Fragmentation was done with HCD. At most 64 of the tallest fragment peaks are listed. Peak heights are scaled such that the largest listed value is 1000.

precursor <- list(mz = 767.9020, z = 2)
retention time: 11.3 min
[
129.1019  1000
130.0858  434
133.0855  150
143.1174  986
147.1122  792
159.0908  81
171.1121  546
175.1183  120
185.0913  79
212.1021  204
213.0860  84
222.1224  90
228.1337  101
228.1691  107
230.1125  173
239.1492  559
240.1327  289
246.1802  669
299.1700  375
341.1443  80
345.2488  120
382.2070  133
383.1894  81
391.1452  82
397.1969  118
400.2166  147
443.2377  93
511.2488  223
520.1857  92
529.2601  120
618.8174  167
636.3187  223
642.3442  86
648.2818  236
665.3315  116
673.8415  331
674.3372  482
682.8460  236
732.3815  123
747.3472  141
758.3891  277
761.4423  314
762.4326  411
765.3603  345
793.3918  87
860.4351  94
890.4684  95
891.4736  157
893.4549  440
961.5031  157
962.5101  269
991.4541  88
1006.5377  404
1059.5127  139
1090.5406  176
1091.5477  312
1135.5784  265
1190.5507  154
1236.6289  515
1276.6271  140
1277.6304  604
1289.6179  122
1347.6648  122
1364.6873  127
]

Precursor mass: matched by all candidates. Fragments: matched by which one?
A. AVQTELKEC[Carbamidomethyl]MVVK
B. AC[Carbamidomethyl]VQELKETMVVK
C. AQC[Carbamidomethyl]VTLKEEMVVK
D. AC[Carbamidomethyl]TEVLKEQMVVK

A, i.e. AVQTELKEC[Carbamidomethyl]MVVK. The matched b and y ions number 21 for A, 7 for B, 7 for C and 7 for D.

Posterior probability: 99%
Interpreted peaks: {"129.10": "y1-H2O", "130.09": "y1-NH3", "143.12": "a2", "147.11": "y1", "171.11": "b2", "212.10": "int(QT-H2O)", "228.13": "int(VQ)", "228.17": "y2-H2O", "230.11": "int(QT)", "246.18": "y2", "299.17": "b3", "345.25": "y3", "382.21": "b4-H2O", "391.15": "int(C[Carbamidomethyl]MV)", "400.22": "b4", "511.25": "b5-H2O", "520.19": "int(EC[Carbamidomethyl]MV)", "529.26": "b5", "618.82": "y10 2+", "636.32": "y5", "642.34": "b6", "673.84": "y11-H2O 2+", "674.34": "y11-NH3 2+", "682.85": "y11 2+", "732.38": "y12 2+", "747.35": "y6-H2O", "765.36": "y6", "893.45": "y7", "1006.54": "y8", "1059.51": "b9", "1135.58": "y9", "1190.55": "b10", "1236.63": "y10", "1289.62": "b11", "1347.66": "y11-NH3", "1364.69": "y11"}